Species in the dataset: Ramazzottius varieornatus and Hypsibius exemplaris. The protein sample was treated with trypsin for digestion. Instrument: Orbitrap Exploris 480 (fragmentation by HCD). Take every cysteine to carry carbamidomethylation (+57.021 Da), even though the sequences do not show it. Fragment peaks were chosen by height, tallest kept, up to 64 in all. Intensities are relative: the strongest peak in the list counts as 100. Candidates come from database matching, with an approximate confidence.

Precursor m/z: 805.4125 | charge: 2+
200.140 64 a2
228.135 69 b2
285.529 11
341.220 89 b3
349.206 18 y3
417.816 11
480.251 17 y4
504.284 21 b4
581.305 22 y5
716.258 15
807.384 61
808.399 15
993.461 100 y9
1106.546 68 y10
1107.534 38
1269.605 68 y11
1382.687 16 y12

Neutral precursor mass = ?
The neutral mass is 1608.810 Da, from (m/z − 1.00728) × 2.

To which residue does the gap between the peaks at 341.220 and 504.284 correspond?
Gap: 163.064 | Match: tyrosine (Y) | Residue mass: 163.063

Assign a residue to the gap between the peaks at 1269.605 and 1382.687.
The residue mass of leucine or isoleucine (L/I) is 113.084, which matches the gap of 113.082.

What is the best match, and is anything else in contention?
NLLYIGEPETMTTK
Probability correct: 99%
Alternative assignments: none found

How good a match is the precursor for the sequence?
The calculated m/z comes out at 805.4107, for an error of +2.2 ppm.

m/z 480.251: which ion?
m/z 480.251 = y4; the last 4 residues (MTTK), charge 1+.

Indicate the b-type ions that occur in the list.
b2, b3 and b4.

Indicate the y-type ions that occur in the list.
y3, y4, y5, y9, y10, y11 and y12.